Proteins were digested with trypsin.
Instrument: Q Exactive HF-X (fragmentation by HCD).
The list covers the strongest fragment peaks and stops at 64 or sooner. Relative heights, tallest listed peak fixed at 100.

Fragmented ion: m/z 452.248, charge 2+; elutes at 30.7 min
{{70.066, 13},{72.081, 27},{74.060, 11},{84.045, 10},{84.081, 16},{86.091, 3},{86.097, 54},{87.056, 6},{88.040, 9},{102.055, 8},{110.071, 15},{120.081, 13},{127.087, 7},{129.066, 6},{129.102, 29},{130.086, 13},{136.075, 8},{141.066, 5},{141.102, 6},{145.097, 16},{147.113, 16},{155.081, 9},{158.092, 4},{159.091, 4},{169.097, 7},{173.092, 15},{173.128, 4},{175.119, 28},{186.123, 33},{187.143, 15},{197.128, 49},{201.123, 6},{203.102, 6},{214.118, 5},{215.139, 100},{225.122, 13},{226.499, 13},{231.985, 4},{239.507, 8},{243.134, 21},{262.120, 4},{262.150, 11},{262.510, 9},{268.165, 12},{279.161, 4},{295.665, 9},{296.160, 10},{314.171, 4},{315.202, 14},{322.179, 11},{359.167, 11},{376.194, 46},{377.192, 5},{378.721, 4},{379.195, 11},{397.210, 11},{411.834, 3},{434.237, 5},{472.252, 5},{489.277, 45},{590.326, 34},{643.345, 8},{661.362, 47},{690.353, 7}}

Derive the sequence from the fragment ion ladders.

Since the precursor at m/z 452.248 has charge 2+, its neutral mass is 902.481 Da.

For the y series, read from the C-terminus and start from water plus a proton (19.018):
y1 175.119: +156.101 = R
y2 262.150: +87.031 = S
y3 376.194: +114.044 = N
y4 489.277: +113.083 = L/I
y5 590.326: +101.049 = T
y6 661.362: +71.036 = A
Gap between the last y ion and the whole peptide (MH+): 242.13 = maybe E + L/I, or K + N; order not shown

b series, reading in from the N-terminus, initial value a proton (1.007):
b2 243.134: +242.127 = maybe E + L/I, or K + N; order not shown
b3 314.171: +71.037 = A

So far the sequence reads [242.127]ATLNSR, with masses in place of the unread parts. Mass does not tell L from I, so L stands for either.

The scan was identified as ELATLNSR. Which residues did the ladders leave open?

The gap of 242.127 is EL, calculated 242.127.
Peptide mass: 902.482 Da (calculated).

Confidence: 99%
Fragment annotation: 175.119: y1, 262.150: y2, 376.194: y3, 489.277: y4, 590.326: y5, 295.665: y5^2+, 661.362: y6, 243.134: b2, 314.171: b3, 158.092: y1-NH3, 359.167: y3-NH3, 472.252: y4-NH3, 322.179: y6-H2O^2+, 378.721: y7-H2O^2+, 225.122: b2-H2O, 296.160: b3-H2O, 397.210: b4-H2O, 102.055: a1, 215.139: a2, 145.097: int AT-CO, 155.081: int AT-H2O, 173.092: int AT, 74.060: immonium T, 84.045: immonium E-H2O, 86.097: immonium L/I, 87.056: immonium N